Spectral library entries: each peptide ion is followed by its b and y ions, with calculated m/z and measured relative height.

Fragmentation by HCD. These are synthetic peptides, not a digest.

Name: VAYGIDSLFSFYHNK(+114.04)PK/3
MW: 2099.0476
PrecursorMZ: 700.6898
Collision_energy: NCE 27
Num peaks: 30
147.113 5 y1
171.113 66 b2
244.166 28 y2
334.176 14 b3
369.206 2 y5(2+)
391.198 14 b4
450.738 1 y6(2+)
486.303 7 y3
504.282 3 b5
524.272 3 y7(2+)
567.788 9 y8(2+)
600.346 14 y4
619.309 2 b6
641.322 19 y9(2+)
697.864 10 y10(2+)
737.405 16 y5
741.380 30 y11(2+)
798.894 83 y12(2+)
855.436 28 y13(2+)
883.947 94 y14(2+)
900.469 18 y6
965.478 79 y15(2+)
966.493 100 b9
1000.997 28 y16(2+)
1047.537 10 y7
1134.569 22 y8
1281.637 20 y9
1394.722 2 y10
1481.754 2 y11
1596.781 3 y12

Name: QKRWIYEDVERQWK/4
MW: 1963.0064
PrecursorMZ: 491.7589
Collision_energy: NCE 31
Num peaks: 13
147.113 21 y1
309.180 11 y4(2+)
333.192 5 y2
418.203 5 y9(3+)
423.235 63 y6(2+)
480.749 26 y7(2+)
545.270 58 y8(2+)
560.283 5 b8(2+)
569.958 16 y12(3+)
606.641 16 b13(3+)
612.657 21 y13(3+)
626.801 100 y9(2+)
746.394 5 y5

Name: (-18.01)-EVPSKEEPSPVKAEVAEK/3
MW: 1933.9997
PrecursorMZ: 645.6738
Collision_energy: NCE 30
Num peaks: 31
147.113 11 y1
211.108 2 b2
276.155 5 y2
308.160 1 b3
347.193 4 y3
387.721 7 y7(2+)
446.261 5 y4
485.782 28 y9(2+)
529.298 2 y10(2+)
575.304 4 y5
577.824 23 y11(2+)
642.346 4 y12(2+)
645.340 9 b12(2+)
646.341 100 y6
652.330 4 b6
680.859 2 b13(2+)
706.867 11 y13(2+)
745.380 3 b14(2+)
770.914 7 y14(2+)
774.436 18 y7
781.373 17 b7
794.914 1 b15(2+)
814.430 13 y15(2+)
862.957 9 y16(2+)
873.504 6 y8
894.954 2 b17(2+)
965.457 9 b9
970.557 11 y9
1057.589 2 y10
1154.642 3 y11
1161.579 4 b11

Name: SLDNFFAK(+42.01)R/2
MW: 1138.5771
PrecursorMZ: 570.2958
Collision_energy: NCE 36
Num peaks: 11
175.119 29 y1
201.123 34 b2
316.150 13 b3
345.224 13 y2
416.262 49 y3
430.193 4 b4
563.330 100 y4
577.262 4 b5
710.398 44 y5
824.441 49 y6
939.468 88 y7

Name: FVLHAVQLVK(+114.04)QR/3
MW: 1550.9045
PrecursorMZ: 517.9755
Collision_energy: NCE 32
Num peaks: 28
175.119 8 y1
247.144 9 b2
273.161 3 y3(2+)
284.666 3 b5(2+)
303.178 21 y2
322.696 8 y4(2+)
334.200 2 b6(2+)
360.228 2 b3
379.238 2 y5(2+)
398.229 11 b7(2+)
443.267 1 y6(2+)
454.771 2 b8(2+)
497.287 7 b4
545.315 100 y3
568.324 19 b5
596.849 14 y9(2+)
625.374 2 b10(2+)
644.384 59 y4
653.391 11 y10(2+)
667.393 28 b6
702.925 3 y11(2+)
757.468 35 y5
795.451 37 b7
885.526 11 y6
908.535 19 b8
984.595 7 y7
1007.604 3 b9
1055.632 11 y8

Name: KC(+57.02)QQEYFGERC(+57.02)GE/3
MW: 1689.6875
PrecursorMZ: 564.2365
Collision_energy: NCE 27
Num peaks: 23
148.060 8 y1
205.082 3 y2
273.129 3 b4(2+)
289.133 3 b2
337.650 21 b5(2+)
354.142 7 y6(2+)
365.113 3 y3
417.191 3 b3
419.182 5 b6(2+)
427.677 25 y7(2+)
509.208 3 y8(2+)
521.214 10 y4
545.250 10 b4
650.256 12 y5
663.798 4 b10(2+)
674.293 57 b5
707.278 100 y6
743.814 5 b11(2+)
772.324 6 b12(2+)
837.356 35 b6
854.346 62 y7
984.424 3 b7
1017.409 10 y8

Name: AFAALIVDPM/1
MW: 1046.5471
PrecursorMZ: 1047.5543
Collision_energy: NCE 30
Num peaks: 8
219.113 9 b2
247.111 28 y2
290.150 44 b3
361.187 75 b4
362.138 13 y3
474.271 100 b5
587.355 28 b6
686.424 5 b7

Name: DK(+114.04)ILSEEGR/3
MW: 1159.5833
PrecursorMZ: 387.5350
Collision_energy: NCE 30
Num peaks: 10
175.119 23 y1
232.140 29 y2
358.172 23 b2
361.183 31 y3
471.256 45 b3
490.226 28 y4
577.258 100 y5
584.340 5 b4
690.342 19 y6
803.426 2 y7

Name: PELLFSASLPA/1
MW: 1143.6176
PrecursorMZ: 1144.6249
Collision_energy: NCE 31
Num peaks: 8
187.108 9 y2
227.103 51 b2
340.187 100 b3
453.271 52 b4
600.339 24 b5
687.371 20 b6
758.408 16 b7
845.440 28 b8

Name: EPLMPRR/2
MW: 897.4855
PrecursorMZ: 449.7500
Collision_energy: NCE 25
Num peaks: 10
175.119 8 y1
280.160 2 y4(2+)
336.702 5 y5(2+)
340.187 2 b3
385.229 100 y6(2+)
428.273 14 y3
471.227 2 b4
559.313 4 y4
672.397 3 y5
724.381 6 b6

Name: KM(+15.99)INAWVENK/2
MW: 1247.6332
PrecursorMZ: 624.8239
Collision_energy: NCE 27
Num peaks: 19
147.113 26 y1
261.156 100 y2
276.138 22 b2
380.694 7 b6(2+)
389.222 12 b3
390.198 42 y3
489.267 27 y4
503.265 3 b4
560.776 14 y9(2+)
574.302 15 b5
675.346 28 y5
746.383 23 y6
760.381 30 b6
859.449 41 b7
860.426 54 y7
973.510 74 y8
988.492 55 b8
1102.535 18 b9
1120.546 69 y9